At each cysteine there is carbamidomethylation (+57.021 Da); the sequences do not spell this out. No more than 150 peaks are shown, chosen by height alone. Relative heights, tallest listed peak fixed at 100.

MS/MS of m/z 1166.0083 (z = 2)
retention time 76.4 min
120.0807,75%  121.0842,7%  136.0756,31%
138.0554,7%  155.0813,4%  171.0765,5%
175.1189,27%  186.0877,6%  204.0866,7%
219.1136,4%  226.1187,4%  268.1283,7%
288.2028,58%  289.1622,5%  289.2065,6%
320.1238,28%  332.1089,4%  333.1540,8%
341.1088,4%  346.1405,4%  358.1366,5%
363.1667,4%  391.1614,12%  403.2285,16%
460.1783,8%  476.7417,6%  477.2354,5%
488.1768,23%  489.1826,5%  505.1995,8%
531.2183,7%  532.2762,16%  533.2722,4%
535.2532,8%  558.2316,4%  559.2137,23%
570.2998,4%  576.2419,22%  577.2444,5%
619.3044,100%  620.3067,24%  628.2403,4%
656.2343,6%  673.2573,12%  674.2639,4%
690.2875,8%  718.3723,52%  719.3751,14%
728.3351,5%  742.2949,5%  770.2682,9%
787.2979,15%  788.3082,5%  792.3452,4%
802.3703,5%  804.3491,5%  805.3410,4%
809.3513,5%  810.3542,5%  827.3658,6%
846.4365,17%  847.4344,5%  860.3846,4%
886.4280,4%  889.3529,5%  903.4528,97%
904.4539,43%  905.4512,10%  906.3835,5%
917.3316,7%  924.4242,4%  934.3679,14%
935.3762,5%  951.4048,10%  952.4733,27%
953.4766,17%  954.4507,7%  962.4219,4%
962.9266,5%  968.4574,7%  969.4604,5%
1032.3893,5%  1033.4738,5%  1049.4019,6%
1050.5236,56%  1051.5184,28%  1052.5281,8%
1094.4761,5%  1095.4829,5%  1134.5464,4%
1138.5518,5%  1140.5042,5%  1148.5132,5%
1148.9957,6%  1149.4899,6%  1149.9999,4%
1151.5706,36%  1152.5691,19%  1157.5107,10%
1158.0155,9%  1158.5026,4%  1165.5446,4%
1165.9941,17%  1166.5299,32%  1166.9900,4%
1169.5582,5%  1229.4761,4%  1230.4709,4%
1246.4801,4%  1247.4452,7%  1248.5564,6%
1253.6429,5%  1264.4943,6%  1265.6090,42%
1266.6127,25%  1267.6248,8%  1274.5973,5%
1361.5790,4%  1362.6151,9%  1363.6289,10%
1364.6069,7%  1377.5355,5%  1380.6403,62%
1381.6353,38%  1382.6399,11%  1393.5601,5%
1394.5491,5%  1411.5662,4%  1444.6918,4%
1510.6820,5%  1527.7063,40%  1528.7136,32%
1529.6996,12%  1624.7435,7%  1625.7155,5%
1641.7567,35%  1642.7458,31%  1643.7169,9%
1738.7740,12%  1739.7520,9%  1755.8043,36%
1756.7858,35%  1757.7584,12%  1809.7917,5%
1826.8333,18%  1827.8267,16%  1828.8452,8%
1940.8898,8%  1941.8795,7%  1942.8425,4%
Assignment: GDFANANNFDNTFGQVSEDLR - fairly confident
Precursor mass error: -7.7 ppm
Matched intensity: 71%
Taxon: Rattus norvegicus
Precursor neutral mass: 2330.002 Da
Order taken from the database: G1-F3
Fragment annotation: {"120.0807": "imm(F)", "121.0842": "imm(F)+i", "175.1189": "y1", "186.0877": "internal AN", "219.1136": "internal FA", "288.2028": "y2", "289.2065": "y2+i", "320.1238": "b3", "332.1089": "internal SED", "333.1540": "internal FAN", "363.1667": "a4", "391.1614": "b4", "403.2285": "y3", "488.1768": "b5-NH3", "489.1826": "b5-NH3+i", "505.1995": "b5", "532.2762": "y4", "558.2316": "b6-H2O", "559.2137": "b6-NH3", "576.2419": "b6", "577.2444": "b6+i", "619.3044": "y5", "620.3067": "y5+i", "673.2573": "b7-NH3", "674.2639": "b7-NH3+i", "690.2875": "b7", "718.3723": "y6", "719.3751": "y6+i", "787.2979": "b8-NH3", "788.3082": "b8-NH3+i", "846.4365": "y7", "847.4344": "y7+i", "886.4280": "y8-NH3", "903.4528": "y8", "904.4539": "y8+i", "905.4512": "y8+2i", "934.3679": "b9-NH3", "935.3762": "b9-NH3+i", "951.4048": "b9", "962.4219": "y17-NH3^2", "962.9266": "y17-NH3^2+i", "1049.4019": "b10-NH3", "1050.5236": "y9", "1051.5184": "y9+i", "1052.5281": "y9+2i", "1134.5464": "y10-NH3", "1151.5706": "y10", "1152.5691": "y10+i", "1157.5107": "prec-NH3^2", "1158.0155": "prec-NH3^2+i", "1264.4943": "b12-NH3", "1265.6090": "y11", "1266.6127": "y11+i", "1267.6248": "y11+2i", "1362.6151": "y12-H2O", "1363.6289": "y12-NH3", "1380.6403": "y12", "1381.6353": "y12+i", "1382.6399": "y12+2i", "1411.5662": "b13-NH3", "1510.6820": "y13-NH3", "1527.7063": "y13", "1528.7136": "y13+i", "1624.7435": "y14-NH3", "1641.7567": "y14", "1738.7740": "y15-NH3", "1755.8043": "y15", "1809.7917": "y16-NH3", "1826.8333": "y16", "1827.8267": "y16+i", "1828.8452": "y16+2i", "1940.8898": "y17", "1941.8795": "y17+i"}

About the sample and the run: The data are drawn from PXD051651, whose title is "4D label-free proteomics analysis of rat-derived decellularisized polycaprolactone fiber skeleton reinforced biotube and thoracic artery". Source species: Rattus norvegicus. Decellularized scaffolds trypsin-digested; peptides separated on EASY-nLC 1000 nano-UHPLC, NSI ionization, analysed label-free (4D) on Orbitrap Exploris 480. Experimental condition: material: decellularized polycaprolactone fiber reinforced biotube. enzyme=trypsin. Fragmentation: HCD.